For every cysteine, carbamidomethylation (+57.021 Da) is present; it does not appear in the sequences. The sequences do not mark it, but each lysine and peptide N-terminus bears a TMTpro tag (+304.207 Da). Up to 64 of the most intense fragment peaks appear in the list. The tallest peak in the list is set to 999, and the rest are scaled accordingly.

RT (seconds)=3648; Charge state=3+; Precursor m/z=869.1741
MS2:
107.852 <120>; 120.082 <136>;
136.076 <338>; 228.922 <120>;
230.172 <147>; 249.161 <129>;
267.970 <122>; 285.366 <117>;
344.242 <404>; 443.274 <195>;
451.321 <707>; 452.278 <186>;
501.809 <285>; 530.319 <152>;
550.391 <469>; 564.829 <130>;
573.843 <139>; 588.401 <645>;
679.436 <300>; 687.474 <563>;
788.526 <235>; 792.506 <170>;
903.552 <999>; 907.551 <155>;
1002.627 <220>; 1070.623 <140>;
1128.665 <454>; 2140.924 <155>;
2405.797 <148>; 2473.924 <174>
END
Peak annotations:
  451.321 y1 +K
  550.391 y2 +V
  679.436 y3 +E
  792.506 y4 +L
  907.551 y5 +D
  1070.623 y6 +Y
  588.401 b3 +VLA
  687.474 b4 +V
  788.526 b5 +T
  903.552 b6 +D
  1002.627 b7 +V
  1128.665 b9-18
  136.076 immonium Y
Best hit: VLAVTDVGSLYLYDLEVK
P(correct): 99%
Mods: only the fixed ones | Chemical formula: C109[13C]14H199N21[15N]4O35 | Error: +3.6 ppm | Bonds covered: 11 of 17 | Protein match: tRNA (34-2'-O)-methyltransferase regulator WDR6 (Wdr6, Q99ME2) | Residues: 362-379 | Organism: Mus musculus | Precursor neutral mass: 2604.500 Da | Order not fixed by the main ion series: V1-A3, G8-L12

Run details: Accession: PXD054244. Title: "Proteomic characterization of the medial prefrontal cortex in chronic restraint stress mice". The biological material was derived from Mus musculus. Sample details: material: medial prefrontal cortex. Peptides were generated by digestion with trypsin. Note that the instrument was Orbitrap Fusion Lumos.